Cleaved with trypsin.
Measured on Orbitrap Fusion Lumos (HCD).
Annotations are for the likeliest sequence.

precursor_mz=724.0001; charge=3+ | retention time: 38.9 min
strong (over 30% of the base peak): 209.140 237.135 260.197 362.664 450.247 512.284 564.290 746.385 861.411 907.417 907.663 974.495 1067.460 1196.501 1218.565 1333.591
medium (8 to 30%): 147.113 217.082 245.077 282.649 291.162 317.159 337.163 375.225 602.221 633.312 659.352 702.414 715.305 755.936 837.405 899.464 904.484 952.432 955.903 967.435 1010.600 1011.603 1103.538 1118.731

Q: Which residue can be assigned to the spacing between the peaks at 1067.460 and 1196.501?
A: The observed gap, 129.041, agrees with the residue mass of glutamate (E), 129.043.

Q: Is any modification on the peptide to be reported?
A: Yes, this peptide has carbamidomethylation on C6.

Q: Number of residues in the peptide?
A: Peptide length = 18 residues.

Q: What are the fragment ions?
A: y1 +K 147.11; y2 +L 260.20; y3 +D 375.23; y4 +H 512.28; y5 +F 659.35; y6 +S 746.39; y7 +D 861.41; y8 +L 974.50; y9 +E 1103.54; y10 +D 1218.57; y11 +D 1333.59; y16++ 967.44; b2 +HV 237.14; b4 +NV 450.25; b5 +N 564.29; b5++ 282.65; b6++ +C(+57.02) 362.66; b7 +L 837.41; b8 +D 952.43; b9 +D 1067.46; b10 +E 1196.50; b16++ 955.90; a2 209.14; internal DE-CO 217.08; internal DE 245.08

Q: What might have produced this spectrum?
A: HVNVNC(+57.02)LDDELDSFHDLK - confident